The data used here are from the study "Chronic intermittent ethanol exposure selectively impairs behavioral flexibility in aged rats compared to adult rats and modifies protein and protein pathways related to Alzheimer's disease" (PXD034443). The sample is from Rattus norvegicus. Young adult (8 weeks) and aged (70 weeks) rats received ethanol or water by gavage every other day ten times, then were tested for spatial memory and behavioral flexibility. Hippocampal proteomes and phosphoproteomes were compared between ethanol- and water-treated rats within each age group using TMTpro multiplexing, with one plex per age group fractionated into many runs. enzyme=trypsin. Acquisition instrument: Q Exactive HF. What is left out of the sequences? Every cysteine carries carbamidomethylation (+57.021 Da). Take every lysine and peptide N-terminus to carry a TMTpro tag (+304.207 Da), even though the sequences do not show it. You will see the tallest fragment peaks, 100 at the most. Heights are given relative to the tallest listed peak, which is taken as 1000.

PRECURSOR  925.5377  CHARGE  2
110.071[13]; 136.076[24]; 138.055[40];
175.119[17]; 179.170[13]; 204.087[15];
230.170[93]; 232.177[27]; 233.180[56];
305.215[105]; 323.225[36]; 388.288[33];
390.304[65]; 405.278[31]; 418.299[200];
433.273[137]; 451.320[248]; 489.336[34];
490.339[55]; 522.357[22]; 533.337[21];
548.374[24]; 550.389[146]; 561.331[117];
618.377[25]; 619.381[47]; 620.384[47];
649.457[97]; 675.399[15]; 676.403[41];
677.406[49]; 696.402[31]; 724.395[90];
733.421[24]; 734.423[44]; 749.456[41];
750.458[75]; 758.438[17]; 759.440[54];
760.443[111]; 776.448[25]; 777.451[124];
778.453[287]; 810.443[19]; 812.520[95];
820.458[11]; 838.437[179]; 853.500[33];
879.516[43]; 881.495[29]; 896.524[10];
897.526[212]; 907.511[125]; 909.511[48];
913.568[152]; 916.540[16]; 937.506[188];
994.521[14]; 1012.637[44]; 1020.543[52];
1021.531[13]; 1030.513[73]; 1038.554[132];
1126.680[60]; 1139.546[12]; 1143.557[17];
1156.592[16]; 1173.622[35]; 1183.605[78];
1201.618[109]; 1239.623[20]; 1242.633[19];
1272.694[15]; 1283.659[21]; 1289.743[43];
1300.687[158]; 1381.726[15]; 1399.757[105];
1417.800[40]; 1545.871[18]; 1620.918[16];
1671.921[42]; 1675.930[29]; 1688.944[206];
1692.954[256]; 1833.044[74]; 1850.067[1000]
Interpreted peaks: 1850.07 -> p | 451.32 -> y(1) | 937.51 -> b(5) | 838.44 -> b(4) | 1300.69 -> b(8) | 913.57 -> y(5) | 550.39 -> y(2) | 433.27 -> b(1) | 1038.55 -> b(6) | 561.33 -> b(2) | 1201.62 -> b(7) | 305.22 -> cleaved tag | 1399.76 -> b(9) | 649.46 -> y(3) | 812.52 -> y(4) | 724.40 -> b(3) | 1183.61 -> b(7)-H2O | 1126.68 -> y(7) | 1020.54 -> b(6)-H2O | 909.51 -> a(5) | 1012.64 -> y(6) | 1289.74 -> y(8) | 1417.80 -> y(9) | 1173.62 -> a(7) | 696.40 -> a(3) | 405.28 -> a(1) | 136.08 -> immonium Y | 533.34 -> a(2) | 1283.66 -> b(8)-NH3 | 810.44 -> a(4) | 916.54 -> p-H2O++ | 1272.69 -> a(8) | 1021.53 -> b(6)-NH3
Best match: QQYNVTYVVK (0.99)
Modified residues: only the fixed ones | Theoretical neutral mass: 1849.0595 Da | Error: +0.7 ppm | Backbone bonds with an ion: 9 of 9 | Protein match: Filamin B (Flnb, A0A0G2JXT8) | Order not shown by the fragments: none